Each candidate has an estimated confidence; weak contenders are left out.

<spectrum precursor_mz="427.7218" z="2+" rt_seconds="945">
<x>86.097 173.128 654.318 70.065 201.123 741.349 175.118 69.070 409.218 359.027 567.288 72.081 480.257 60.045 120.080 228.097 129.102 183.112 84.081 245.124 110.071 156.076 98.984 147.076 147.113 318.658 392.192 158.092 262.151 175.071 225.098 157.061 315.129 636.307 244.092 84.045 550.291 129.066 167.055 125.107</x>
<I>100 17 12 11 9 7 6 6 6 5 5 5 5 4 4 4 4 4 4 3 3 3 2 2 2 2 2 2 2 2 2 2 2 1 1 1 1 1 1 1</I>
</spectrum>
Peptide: ISSSAFSR
Confidence: 0.99
Mods: none; Molecular formula: C36H59N11O13; Calculated monoisotopic mass: 853.4294 Da; Explained intensity: 77%; Bonds covered: 7 of 7; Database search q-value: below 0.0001; Residues the ladder does not order: none
Marked peaks: immonium L/I 86.10, a2 173.13, y6 654.32, b2 201.12, y7 741.35, y1 175.12, y3 409.22, y5 567.29, y4 480.26, immonium S 60.05, immonium F 120.08, b2-H2O 183.11, y2-NH3 245.12, internal SS-CO 147.08, y6-H2O²⁺ 318.66, y3-NH3 392.19, y1-NH3 158.09, y2 262.15, internal SS 175.07, internal SS-H2O 157.06, y6-H2O 636.31

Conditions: The sample was taken from Canis lupus familiaris. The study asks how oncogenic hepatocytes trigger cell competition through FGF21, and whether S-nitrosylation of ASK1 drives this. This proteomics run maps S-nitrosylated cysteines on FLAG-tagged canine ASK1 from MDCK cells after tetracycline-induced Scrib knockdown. Sample conditions: strain: MDCK; material: cells; genotype: FLAG-tagged ASK1 stable expression with tetracycline-inducible Scrib shRNA; extract: biotin switch, anti-FLAG immunoprecipitation of ASK1, trypsin digest. Peptides were generated by digestion with trypsin. The instrument was Q Exactive.